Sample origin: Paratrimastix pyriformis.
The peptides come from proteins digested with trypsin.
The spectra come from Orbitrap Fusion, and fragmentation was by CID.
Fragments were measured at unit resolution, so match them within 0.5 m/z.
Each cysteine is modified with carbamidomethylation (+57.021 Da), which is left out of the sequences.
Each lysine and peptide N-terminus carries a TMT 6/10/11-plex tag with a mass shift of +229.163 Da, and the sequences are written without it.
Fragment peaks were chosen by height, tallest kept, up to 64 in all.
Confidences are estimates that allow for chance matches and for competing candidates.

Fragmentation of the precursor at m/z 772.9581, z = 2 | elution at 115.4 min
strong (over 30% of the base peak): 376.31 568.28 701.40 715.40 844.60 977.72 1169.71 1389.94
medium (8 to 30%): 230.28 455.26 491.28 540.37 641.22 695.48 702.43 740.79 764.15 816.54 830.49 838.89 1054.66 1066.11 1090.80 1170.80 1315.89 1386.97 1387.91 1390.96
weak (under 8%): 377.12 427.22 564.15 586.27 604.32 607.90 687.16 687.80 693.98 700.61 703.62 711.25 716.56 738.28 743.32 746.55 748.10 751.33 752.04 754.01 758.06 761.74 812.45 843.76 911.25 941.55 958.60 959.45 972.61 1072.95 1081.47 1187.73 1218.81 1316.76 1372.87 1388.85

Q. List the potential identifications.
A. PQLFEPLDK (prob. 99%)

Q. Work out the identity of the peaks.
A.
376.31,y1
377.12,y1 isotope
427.22,a2
455.26,b2
491.28,y2
540.37,a3
568.28,b3
604.32,y3
701.40,y4
702.43,y4 isotope
715.40,b4
716.56,b4 isotope
764.15,precursor-18(2+)
812.45,y5-18
816.54,a5
830.49,y5
844.60,b5
941.55,b6
959.45,y6-18
977.72,y6
1054.66,b7
1090.80,y7
1169.71,b8
1170.80,b8 isotope
1218.81,y8